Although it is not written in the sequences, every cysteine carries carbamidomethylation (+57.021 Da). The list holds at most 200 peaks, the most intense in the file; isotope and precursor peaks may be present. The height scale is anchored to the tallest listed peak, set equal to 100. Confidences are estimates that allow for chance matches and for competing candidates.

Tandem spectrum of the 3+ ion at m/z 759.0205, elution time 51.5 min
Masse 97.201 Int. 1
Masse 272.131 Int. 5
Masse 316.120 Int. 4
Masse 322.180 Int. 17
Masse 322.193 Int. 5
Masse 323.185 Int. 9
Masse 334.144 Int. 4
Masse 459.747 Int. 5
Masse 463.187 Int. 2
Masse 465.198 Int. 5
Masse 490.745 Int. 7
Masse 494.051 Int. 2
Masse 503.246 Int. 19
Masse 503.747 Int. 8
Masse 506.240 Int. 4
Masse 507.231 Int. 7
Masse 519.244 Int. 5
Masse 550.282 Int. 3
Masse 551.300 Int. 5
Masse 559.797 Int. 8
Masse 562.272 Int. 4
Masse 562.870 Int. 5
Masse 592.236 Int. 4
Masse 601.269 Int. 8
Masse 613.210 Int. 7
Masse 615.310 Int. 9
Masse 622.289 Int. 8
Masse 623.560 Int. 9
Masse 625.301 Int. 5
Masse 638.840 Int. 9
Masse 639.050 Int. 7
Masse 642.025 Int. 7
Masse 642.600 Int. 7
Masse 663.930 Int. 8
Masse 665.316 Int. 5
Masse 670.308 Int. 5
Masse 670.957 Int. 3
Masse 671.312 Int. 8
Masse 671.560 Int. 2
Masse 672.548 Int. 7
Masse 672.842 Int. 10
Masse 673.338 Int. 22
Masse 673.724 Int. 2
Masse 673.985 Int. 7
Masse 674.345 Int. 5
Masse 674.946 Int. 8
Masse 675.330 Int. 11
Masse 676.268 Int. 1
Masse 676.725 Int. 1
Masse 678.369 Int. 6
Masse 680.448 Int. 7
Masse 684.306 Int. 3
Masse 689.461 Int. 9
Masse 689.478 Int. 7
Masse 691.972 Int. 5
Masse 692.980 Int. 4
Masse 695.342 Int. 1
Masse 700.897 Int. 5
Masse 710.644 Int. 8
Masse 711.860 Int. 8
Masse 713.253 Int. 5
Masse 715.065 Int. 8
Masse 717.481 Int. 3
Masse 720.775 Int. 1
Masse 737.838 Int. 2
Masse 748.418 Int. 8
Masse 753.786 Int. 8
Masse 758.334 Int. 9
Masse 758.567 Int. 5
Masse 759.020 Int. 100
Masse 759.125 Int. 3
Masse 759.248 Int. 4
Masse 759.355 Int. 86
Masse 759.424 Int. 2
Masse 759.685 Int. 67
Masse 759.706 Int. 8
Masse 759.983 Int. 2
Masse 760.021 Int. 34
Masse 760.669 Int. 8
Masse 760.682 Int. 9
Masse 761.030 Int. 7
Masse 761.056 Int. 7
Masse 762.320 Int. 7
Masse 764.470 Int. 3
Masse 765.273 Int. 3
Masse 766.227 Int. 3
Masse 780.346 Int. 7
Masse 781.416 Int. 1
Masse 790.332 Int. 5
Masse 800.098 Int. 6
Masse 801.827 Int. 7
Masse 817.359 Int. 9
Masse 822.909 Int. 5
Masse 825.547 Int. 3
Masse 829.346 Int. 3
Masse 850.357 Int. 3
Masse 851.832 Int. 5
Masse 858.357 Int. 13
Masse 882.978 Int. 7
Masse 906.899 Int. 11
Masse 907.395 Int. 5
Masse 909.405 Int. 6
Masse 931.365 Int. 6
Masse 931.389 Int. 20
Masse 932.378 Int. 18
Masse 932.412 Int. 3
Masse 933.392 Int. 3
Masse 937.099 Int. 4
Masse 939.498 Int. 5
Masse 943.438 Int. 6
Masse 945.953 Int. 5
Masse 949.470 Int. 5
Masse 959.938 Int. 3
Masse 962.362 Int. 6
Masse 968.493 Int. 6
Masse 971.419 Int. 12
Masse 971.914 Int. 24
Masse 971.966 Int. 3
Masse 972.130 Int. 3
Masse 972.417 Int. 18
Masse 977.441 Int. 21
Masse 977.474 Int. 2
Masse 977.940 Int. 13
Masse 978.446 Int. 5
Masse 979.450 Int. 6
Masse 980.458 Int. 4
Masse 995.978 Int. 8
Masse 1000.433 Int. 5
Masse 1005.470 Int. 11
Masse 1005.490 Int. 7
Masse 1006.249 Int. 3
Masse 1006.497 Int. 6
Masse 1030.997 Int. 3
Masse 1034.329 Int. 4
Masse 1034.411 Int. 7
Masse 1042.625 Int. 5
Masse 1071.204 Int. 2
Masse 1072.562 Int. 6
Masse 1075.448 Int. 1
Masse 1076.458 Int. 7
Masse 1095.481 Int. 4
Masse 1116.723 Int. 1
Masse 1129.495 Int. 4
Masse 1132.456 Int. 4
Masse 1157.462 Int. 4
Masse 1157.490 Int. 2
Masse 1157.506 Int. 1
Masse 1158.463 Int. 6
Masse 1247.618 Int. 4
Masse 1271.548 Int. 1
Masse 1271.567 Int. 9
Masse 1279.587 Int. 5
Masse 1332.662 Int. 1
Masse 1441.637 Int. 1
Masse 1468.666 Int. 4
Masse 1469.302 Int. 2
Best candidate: RDAYYFDPEIPKDDLDFR (99%)
Modifications: none | Molecular formula: C104H147N25O33 | Monoisotopic mass: 2274.0593 Da | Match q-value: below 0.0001 | Measured neutral mass: 2274.040 Da
Annotation: 759.020 (precursor(3+)) | 759.355 (precursor(3+) M+1) | 759.685 (precursor(3+) M+2) | 760.021 (precursor(3+) M+3) | 977.441 (b16(2+)) | 931.389 (b7) | 503.246 (y8(2+)) | 977.940 (b16(2+) M+1) | 672.842 (y11(2+)) | 615.310 (y10-H2O(2+)) | 503.747 (y8(2+) M+1) | 559.797 (y9(2+)) | 1005.490 (y8) | 780.346 (y6) | 1006.497 (y8 M+1) | 272.131 (b2) | 978.446 (b16(2+) M+2) | 665.316 (y5) | 322.193 (y2) | 1129.495 (a9) | 506.240 (b4) | 1247.618 (y10) | 684.306 (b11(2+)) | 1157.490 (b9)

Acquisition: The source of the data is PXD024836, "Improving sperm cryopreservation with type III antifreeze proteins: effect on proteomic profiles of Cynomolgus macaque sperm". Protease used: trypsin. These spectra were measured on timsTOF Pro.